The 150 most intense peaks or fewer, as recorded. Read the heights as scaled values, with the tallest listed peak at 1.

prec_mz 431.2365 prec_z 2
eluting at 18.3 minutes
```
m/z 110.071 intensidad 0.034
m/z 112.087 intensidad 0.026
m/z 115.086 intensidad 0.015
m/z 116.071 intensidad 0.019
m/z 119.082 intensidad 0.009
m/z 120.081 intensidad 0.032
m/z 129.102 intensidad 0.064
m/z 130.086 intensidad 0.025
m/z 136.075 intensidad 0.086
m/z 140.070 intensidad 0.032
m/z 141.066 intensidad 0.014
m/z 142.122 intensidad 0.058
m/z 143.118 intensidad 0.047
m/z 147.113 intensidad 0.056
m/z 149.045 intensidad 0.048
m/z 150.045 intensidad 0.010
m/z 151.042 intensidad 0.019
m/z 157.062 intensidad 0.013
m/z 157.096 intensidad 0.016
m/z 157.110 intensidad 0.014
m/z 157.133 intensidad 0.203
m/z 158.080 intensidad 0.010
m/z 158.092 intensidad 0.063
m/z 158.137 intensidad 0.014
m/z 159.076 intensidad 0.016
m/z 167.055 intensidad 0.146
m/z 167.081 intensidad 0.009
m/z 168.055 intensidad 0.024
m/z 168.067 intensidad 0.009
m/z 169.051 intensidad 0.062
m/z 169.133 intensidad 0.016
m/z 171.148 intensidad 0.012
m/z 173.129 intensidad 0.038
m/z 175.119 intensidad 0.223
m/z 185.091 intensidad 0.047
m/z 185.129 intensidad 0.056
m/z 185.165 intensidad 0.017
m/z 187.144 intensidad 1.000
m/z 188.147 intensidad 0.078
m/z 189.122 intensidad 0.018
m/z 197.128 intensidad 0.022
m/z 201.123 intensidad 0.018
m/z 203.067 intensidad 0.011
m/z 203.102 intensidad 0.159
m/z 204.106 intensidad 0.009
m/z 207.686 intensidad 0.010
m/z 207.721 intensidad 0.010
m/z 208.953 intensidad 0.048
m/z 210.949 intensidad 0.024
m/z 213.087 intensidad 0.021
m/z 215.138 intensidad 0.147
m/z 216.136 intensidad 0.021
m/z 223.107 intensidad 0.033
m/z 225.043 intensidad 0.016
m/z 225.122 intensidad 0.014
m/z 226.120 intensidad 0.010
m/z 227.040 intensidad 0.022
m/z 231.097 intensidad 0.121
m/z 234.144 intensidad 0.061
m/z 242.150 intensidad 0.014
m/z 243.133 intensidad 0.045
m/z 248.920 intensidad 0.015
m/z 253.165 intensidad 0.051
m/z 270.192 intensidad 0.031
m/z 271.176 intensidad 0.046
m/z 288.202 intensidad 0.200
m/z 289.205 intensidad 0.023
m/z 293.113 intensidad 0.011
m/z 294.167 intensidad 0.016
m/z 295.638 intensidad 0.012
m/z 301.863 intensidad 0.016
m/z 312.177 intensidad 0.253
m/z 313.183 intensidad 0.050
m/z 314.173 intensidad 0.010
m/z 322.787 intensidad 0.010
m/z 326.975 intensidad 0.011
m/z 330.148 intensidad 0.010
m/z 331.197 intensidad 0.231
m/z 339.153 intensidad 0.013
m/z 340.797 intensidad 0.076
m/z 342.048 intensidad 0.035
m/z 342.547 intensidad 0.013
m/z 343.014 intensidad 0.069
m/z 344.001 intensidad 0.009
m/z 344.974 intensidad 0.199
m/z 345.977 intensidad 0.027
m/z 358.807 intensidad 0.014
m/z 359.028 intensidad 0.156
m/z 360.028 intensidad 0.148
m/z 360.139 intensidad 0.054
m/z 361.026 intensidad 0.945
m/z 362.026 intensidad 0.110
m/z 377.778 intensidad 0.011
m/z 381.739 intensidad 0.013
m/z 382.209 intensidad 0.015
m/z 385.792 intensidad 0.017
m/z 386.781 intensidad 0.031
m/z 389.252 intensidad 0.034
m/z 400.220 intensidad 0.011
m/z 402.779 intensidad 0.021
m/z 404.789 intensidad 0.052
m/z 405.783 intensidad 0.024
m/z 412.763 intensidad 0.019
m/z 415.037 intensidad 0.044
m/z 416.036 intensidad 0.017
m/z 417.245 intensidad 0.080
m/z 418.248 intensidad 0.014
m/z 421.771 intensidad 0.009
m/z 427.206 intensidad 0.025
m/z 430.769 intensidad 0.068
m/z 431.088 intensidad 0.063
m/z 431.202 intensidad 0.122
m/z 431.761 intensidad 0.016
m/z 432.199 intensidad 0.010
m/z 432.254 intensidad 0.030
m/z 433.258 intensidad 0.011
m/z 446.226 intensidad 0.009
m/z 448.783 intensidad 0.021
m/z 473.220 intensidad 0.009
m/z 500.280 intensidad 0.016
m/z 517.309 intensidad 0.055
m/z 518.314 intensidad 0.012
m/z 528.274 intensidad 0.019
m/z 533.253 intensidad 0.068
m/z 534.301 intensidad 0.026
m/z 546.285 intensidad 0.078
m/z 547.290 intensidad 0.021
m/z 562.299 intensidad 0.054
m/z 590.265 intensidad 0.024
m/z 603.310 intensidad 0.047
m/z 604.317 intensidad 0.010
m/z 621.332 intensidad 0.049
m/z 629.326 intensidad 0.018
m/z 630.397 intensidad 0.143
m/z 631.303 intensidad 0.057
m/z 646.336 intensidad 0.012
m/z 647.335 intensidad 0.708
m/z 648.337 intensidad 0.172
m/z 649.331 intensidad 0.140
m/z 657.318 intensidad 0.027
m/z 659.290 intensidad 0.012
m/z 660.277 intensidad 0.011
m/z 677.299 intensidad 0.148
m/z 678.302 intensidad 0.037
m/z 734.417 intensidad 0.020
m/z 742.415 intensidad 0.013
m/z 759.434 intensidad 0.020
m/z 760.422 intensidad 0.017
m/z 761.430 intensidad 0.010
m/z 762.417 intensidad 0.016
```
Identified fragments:
imm(R-17): 112.09
y1-17: 158.09
y1: 175.12
a2: 187.14
a2+i: 188.15
b2-18: 197.13
b2: 215.14
y2-18: 270.19
y2-17: 271.18
y2: 288.20
y2+i: 289.21
TEE internal: 360.14
y3-17: 400.22
y3: 417.25
y3+i: 418.25
ITEE internal: 473.22
y4-18: 528.27
y4: 546.29
y4+i: 547.29
y5-18: 629.33
y5: 647.34
y5+i: 648.34
y6-18: 742.42
y6: 760.42
y6+i: 761.43
Peptide matches:
1. TITEEIR | 0.99
Modifications: none; Molecular formula: C36H64N10O14; Calculated monoisotopic mass: 860.4603 Da; Precursor mass error: -2.2 ppm; Bonds covered: 6 of 6; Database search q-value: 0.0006

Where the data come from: Digestion enzyme: trypsin. Note that the data were acquired on Q Exactive with HCD fragmentation.